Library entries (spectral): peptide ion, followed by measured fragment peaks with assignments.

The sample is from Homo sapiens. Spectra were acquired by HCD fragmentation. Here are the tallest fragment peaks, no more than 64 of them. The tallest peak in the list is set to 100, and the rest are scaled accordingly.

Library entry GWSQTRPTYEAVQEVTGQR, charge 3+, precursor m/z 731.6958
(110.0712,9.2),
(115.0866,7.8),
(120.0808,25.6),
(129.1021,24.1),
(130.0650,25.5),
(132.0807,32.9),
(133.0428,8.8),
(136.0755,32.5) <immonium Y>,
(143.1177,9.0) <AV-CO internal>,
(159.0916,26.9) <immonium W>,
(171.1124,8.9) <AV internal>,
(173.1282,41.9) <VT-CO internal>,
(175.1189,24.5) <y1>,
(187.0863,23.2),
(198.1230,8.2),
(199.1071,7.6) <PT internal>,
(201.1227,12.0) <VT internal>,
(207.1127,8.6),
(216.1132,47.2) <a2>,
(226.1181,40.7),
(228.1339,11.6) <VQ internal>,
(244.1077,51.0) <b2>,
(244.1641,7.0),
(258.1089,20.3) <QE internal>,
(355.1606,34.3),
(360.1983,39.4) <y3>,
(400.2059,27.3) <y7-H2O++>,
(444.2194,7.9) <y4-NH3>,
(461.2461,57.8) <y4>,
(465.2531,24.9),
(473.2411,6.7),
(560.3152,61.7) <y5>,
(603.7807,11.4) <b10++>,
(630.2927,7.5) <b11-H2O++>,
(630.7962,8.7) <b11-H2O++ M+1>,
(633.3451,7.3),
(639.2976,16.4) <b11++>,
(665.3211,9.4),
(671.3495,8.3) <y6-H2O>,
(689.3558,80.4) <y6>,
(699.3264,12.0) <b6-NH3>,
(716.3445,19.4) <b6>,
(799.4036,9.3) <y7-H2O>,
(800.3908,24.0) <y7-NH3>,
(817.4150,100.0) <y7>,
(819.4037,8.4),
(820.3992,32.5),
(867.9419,10.0) <y15++>,
(875.9202,9.7),
(876.4100,8.0),
(884.9225,10.4),
(916.4822,23.8) <y8>,
(929.4973,37.8),
(931.9707,8.8) <y16++>,
(963.4514,12.6),
(966.9788,11.4) <y17-NH3++>,
(975.4876,56.2) <y17++>,
(987.5217,13.8) <y9>,
(997.4788,8.8),
(1034.4998,10.2),
(1206.5547,21.9) <b10>,
(1277.5885,31.7) <b11>,
(1348.6559,8.7) <a12>,
(1376.6602,18.8) <b12>
Confidence: 99%

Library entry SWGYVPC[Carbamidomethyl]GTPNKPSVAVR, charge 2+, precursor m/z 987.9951
(120.0804,3.8),
(130.0642,4.1),
(136.0751,4.7) <immonium Y>,
(159.0907,3.6) <immonium W>,
(175.1183,8.3) <y1>,
(187.0859,2.1),
(193.0963,2.4) <GY-CO internal>,
(214.0813,7.1),
(221.0911,6.9) <GY internal>,
(230.0945,2.0) <PC[Carbamidomethyl]-CO internal>,
(235.1430,1.8),
(244.1071,2.1) <WG internal>,
(246.1224,7.9) <a2>,
(258.0887,4.9) <PC[Carbamidomethyl] internal>,
(274.1174,23.3) <b2>,
(275.1173,2.5),
(276.1340,3.1),
(313.1268,2.1) <b3-H2O>,
(315.1107,2.5) <PC[Carbamidomethyl]G internal>,
(320.1592,3.6) <GYV internal>,
(328.1637,3.0),
(331.1384,36.5) <b3>,
(340.1965,3.1) <PNK internal>,
(345.2238,4.1) <y3>,
(385.1847,1.7),
(389.1811,2.9),
(398.1469,3.5),
(405.1750,1.9),
(407.1786,3.9),
(416.1581,9.0) <PC[Carbamidomethyl]GT internal>,
(430.2067,2.3),
(431.1692,1.7),
(448.1976,1.7),
(449.1819,1.7),
(461.2179,1.8),
(466.2066,27.8) <a4>,
(476.1906,6.2) <b4-H2O>,
(494.2015,23.6) <b4>,
(547.2642,3.0),
(548.2496,3.6),
(565.2748,10.7) <a5>,
(575.2589,6.8) <b5-H2O>,
(593.2694,7.2) <b5>,
(628.3747,18.1) <y6>,
(643.3354,4.0) <y12++>,
(682.8556,6.8) <y13-H2O++>,
(691.8616,65.6) <y13++>,
(732.3921,1.7) <y14-H2O++>,
(741.3965,10.4) <y14++>,
(755.3445,4.3),
(756.4699,2.5) <y7>,
(851.4388,4.7) <y16++>,
(967.5643,26.9) <y9>,
(978.9847,2.3) <prec-H2O++>,
(1068.6119,3.2) <y10>,
(1125.6333,7.2) <y11>,
(1208.6046,2.0),
(1285.6653,4.1) <y12>,
(1291.7050,1.7),
(1338.6881,2.7),
(1364.7069,3.3) <y13-H2O>,
(1365.6980,5.6) <y13-NH3>,
(1382.7172,100.0) <y13>,
(1481.7793,5.8) <y14>
Confidence: 99%

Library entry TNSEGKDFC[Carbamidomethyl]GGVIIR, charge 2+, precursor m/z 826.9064
(110.0713,6.8),
(129.0658,11.0),
(129.1021,46.7),
(136.0754,9.0),
(143.0811,6.6),
(147.0762,7.0),
(147.1121,8.0),
(171.0760,19.6),
(175.1186,49.3) <y1>,
(186.1232,25.9) <GK internal>,
(199.0709,8.7) <b2-NH3>,
(199.1073,7.8),
(212.1019,9.0),
(216.0974,59.7) <b2>,
(217.0807,6.7) <SE internal>,
(227.1019,16.8),
(244.1275,6.2) <KD internal>,
(258.1079,7.7),
(274.1011,6.0) <SEG internal>,
(276.1184,29.0),
(285.1184,15.4) <b3-H2O>,
(288.2021,17.7) <y2>,
(303.1293,21.2) <b3>,
(401.2864,19.3) <y3>,
(414.1615,14.7) <b4-H2O>,
(432.1733,7.6) <b4>,
(517.2220,5.9),
(557.3740,8.7) <y5>,
(582.8084,9.5) <y10++>,
(611.3231,30.9) <y11++>,
(614.3965,37.0) <y6>,
(617.2850,6.4) <b6>,
(666.3739,8.2),
(666.8373,10.7) <y12-H2O++>,
(667.3641,8.9),
(675.8433,12.7) <y12++>,
(710.3577,9.0) <y13-H2O++>,
(714.3024,7.2) <b7-H2O>,
(719.3594,49.6) <y13++>,
(732.3152,14.7) <b7>,
(763.3868,8.5),
(774.4292,43.9) <y7>,
(776.3796,13.8) <y14++>,
(781.8664,6.1),
(793.4152,6.0),
(795.3903,16.5),
(804.8904,7.6),
(806.4192,8.7),
(809.3907,7.6),
(817.9031,26.0) <prec-H2O++>,
(818.3942,36.2) <prec-NH3++>,
(921.4948,67.3) <y8>,
(940.9966,6.2),
(941.5002,8.0),
(954.9953,21.5),
(1002.9982,6.0),
(1019.4821,5.8),
(1036.5223,100.0) <y9>,
(1164.6198,19.1) <y10>,
(1213.6588,9.4),
(1221.6385,55.7) <y11>,
(1252.5159,5.9) <b12>,
(1350.6760,12.7) <y12>,
(1437.7140,22.1) <y13>
Confidence: 99%